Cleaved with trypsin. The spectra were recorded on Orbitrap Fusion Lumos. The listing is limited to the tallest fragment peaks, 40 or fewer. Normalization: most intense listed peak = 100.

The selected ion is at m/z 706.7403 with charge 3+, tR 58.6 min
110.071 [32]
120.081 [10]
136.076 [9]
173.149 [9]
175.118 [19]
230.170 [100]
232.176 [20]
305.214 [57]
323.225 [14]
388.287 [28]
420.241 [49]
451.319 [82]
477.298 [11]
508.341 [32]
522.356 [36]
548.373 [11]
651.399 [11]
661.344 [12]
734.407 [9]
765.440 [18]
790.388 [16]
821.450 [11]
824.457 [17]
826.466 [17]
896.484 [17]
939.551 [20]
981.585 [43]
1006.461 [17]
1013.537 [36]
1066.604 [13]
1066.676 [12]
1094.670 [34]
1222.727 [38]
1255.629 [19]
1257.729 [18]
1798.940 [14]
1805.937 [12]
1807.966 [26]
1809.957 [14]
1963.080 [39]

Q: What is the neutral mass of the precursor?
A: 2117.199 Da = 3 × (m/z − 1.00728).

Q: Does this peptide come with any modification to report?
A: The answer is yes: a TMTpro tag on the N-terminus, a TMTpro tag on K2 and a TMTpro tag on K10.

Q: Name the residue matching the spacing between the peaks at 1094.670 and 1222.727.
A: Measured gap 128.057 versus residue mass 128.059: a match to glutamine (Q).

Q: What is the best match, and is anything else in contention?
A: (tmtpro)-DK(tmtpro)EIQMNEAK(tmtpro)
Probability correct: 99%

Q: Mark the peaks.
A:
| m/z | ion |
|---|---|
| 305.214 | intact tag |
| 420.241 | b(1) |
| 451.319 | y(1) |
| 522.356 | y(2) |
| 651.399 | y(3) |
| 734.407 | b(7)^2 |
| 765.440 | y(4) |
| 896.484 | y(5) |
| 981.585 | b(3) |
| 1066.676 | a(4) |
| 1094.670 | b(4) |
| 1222.727 | b(5) |

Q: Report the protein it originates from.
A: Autophagy-related protein 16-1 (Atg16l1, Q8C0J2), residues 121 to 130.

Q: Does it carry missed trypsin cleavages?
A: 1 skipped, after K2.

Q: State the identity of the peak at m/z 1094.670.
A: The annotation at m/z 1094.670 is b(4), which stands for the first 4 residues (DKEI), charge 1+.

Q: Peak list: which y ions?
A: y1, y2, y3, y4 and y5.